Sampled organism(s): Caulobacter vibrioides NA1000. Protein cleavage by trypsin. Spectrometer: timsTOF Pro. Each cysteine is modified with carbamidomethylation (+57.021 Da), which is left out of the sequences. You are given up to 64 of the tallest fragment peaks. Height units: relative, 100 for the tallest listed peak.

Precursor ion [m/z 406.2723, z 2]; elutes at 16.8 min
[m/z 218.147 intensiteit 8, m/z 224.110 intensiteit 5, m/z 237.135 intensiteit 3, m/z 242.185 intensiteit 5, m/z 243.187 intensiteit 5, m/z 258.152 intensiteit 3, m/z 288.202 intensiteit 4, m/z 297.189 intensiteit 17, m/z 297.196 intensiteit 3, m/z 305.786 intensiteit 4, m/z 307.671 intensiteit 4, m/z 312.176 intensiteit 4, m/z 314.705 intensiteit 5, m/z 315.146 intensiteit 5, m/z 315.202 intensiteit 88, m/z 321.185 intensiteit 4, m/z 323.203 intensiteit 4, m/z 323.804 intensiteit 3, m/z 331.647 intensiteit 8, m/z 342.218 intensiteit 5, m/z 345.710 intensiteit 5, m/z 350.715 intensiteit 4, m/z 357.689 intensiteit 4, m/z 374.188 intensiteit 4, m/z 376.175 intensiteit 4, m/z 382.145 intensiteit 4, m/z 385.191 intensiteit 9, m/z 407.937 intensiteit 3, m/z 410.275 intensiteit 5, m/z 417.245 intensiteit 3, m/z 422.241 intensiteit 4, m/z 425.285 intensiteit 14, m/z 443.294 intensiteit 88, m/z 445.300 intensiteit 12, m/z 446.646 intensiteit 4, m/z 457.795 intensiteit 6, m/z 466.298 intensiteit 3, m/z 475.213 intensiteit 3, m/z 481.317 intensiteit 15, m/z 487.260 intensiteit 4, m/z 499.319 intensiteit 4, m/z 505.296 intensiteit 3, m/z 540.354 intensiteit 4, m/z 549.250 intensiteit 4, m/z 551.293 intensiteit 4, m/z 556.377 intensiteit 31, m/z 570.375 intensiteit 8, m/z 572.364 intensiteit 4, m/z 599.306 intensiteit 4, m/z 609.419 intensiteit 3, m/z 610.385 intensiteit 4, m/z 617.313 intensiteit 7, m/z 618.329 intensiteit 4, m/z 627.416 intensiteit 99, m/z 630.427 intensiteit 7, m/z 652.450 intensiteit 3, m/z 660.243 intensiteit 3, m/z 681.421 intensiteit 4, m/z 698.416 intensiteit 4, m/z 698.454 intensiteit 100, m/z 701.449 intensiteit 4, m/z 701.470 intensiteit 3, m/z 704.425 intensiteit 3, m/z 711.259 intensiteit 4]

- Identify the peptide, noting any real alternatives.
  * LAAIKPAK (very high, 99%)

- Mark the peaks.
  218.147,y2+
242.185,internal IK
297.189,y3-H2O+
315.202,y3+
410.275,internal AIKP
425.285,y4-H2O+
443.294,y4+
556.377,y5+
610.385,y6-NH3+
627.416,y6+
681.421,y7-NH3+
698.454,y7+

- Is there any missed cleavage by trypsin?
  No missed sites.

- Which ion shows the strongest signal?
  Ion: y7+. m/z: 698.454. Corresponds to the last 7 residues (AAIKPAK), charge 1+.

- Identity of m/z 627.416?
  m/z 627.416 is y6+: the last 6 residues (AIKPAK), charge 1+.